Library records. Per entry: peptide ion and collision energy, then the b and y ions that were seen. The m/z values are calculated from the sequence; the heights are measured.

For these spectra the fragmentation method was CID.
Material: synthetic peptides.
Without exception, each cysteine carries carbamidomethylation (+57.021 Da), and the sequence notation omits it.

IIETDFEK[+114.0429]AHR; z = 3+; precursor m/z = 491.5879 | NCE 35
<peaks>
227.175,6 b2;
451.236,4 y6^2;
508.749,1 y7^2;
559.273,7 y8^2;
623.794,100 y9^2;
680.336,10 y10^2
</peaks>

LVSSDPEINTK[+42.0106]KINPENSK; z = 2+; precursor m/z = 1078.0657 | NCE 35
<peaks>
348.188,2 y3;
502.251,2 b5;
574.283,16 y5;
688.326,12 y6;
714.396,4 y12^2;
728.346,2 b7;
801.410,7 y7;
827.444,100 y14^2;
841.430,3 b8;
884.957,3 y15^2;
928.473,4 y16^2;
929.505,8 y8;
955.473,1 b9;
971.989,15 y17^2;
1005.013,1 b18^2;
1021.524,1 y18^2;
1056.521,3 b10;
1099.611,3 y9;
1200.658,5 y10;
1226.626,2 b11;
1314.701,10 y11;
1354.721,2 b12;
1427.785,4 y12;
1467.805,9 b13;
1581.848,12 b14;
1653.881,10 y14;
1807.944,1 b16
</peaks>

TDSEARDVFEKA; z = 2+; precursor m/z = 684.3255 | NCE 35
<peaks>
217.082,4 b2;
218.150,9 y2;
347.193,7 y3;
354.682,3 y6^2;
468.251,6 y8^2;
494.261,4 y4;
504.194,2 b5;
511.233,2 b9^2;
532.772,4 y9^2;
575.754,3 b10^2;
576.288,100 y10^2;
593.329,24 y5;
639.802,36 b11^2;
660.295,1 b6;
708.356,3 y6;
775.322,21 b7;
864.457,3 y7;
874.390,38 b8;
935.495,10 y8;
1021.458,41 b9;
1150.501,67 b10;
1151.569,33 y10
</peaks>

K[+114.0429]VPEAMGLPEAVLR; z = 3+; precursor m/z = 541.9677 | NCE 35
<peaks>
175.119,1 y1;
288.203,3 y2;
342.706,100 y6^2;
385.697,3 b6^2;
387.271,4 y3;
399.248,3 y7^2;
414.208,7 b7^2;
427.758,3 y8^2;
458.309,11 y4;
470.750,95 b8^2;
493.279,2 y9^2;
519.276,4 b9^2;
568.309,1 b4;
583.797,2 b10^2;
587.351,5 y5;
619.316,3 b11^2;
639.346,6 b5;
641.845,8 y12^2;
668.850,6 b12^2;
684.404,91 y6;
691.379,1 y13^2;
725.392,3 b13^2;
770.387,4 b6;
797.488,1 y7;
827.408,16 b7;
854.509,3 y8;
940.492,21 b8
</peaks>

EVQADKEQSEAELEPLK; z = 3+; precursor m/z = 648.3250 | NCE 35
<peaks>
229.118,6 b2;
243.650,4 y4^2;
260.197,3 y2;
300.192,1 y5^2;
357.250,61 y3;
364.713,1 y6^2;
400.232,17 y7^2;
428.214,7 b4;
464.753,6 y8^2;
486.292,74 y4;
508.238,19 b9^2;
543.241,6 b5;
572.298,69 y10^2;
599.376,92 y5;
608.278,16 b11^2;
636.820,100 y11^2;
671.336,5 b6;
672.799,35 b12^2;
700.867,32 y12^2;
728.419,69 y6;
729.341,57 b13^2;
758.380,38 y13^2;
793.863,99 b14^2;
799.456,91 y7;
800.378,38 b7;
842.389,5 b15^2;
857.928,70 y15^2;
898.931,22 b16^2;
907.463,2 y16^2;
928.499,14 y8;
1015.531,21 y9;
1144.512,4 b10
</peaks>

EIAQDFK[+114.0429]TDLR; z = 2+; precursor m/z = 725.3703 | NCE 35
<peaks>
243.134,3 b2;
288.203,85 y2;
314.171,3 b3;
403.230,16 y3;
442.230,3 b4;
447.246,2 y6^2;
504.278,55 y4;
524.259,4 b8^2;
557.257,5 b5;
568.788,13 y8^2;
604.307,100 y9^2;
660.849,9 y10^2;
704.325,11 b6;
746.416,40 y5;
893.484,52 y6;
946.463,14 b7;
1008.511,70 y7;
1047.510,5 b8;
1136.569,15 y8;
1162.537,30 b9;
1207.607,15 y9;
1275.622,5 b10
</peaks>

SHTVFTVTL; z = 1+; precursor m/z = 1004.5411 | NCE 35
<peaks>
326.146,2 b3;
425.214,7 b4;
572.283,16 b5;
580.334,2 y5;
673.330,19 b6;
679.403,2 y6;
772.399,100 b7;
873.446,58 b8
</peaks>

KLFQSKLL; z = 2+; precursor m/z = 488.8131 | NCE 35
<peaks>
242.186,12 b2;
245.186,33 y2;
259.160,2 b4^2;
366.724,3 b6^2;
368.224,2 y6^2;
373.281,6 y3;
389.255,13 b3;
423.266,100 b7^2;
460.313,45 y4;
517.313,7 b4;
588.372,13 y5;
604.345,29 b5;
732.440,78 b6;
735.440,57 y6;
845.524,10 b7;
848.524,39 y7
</peaks>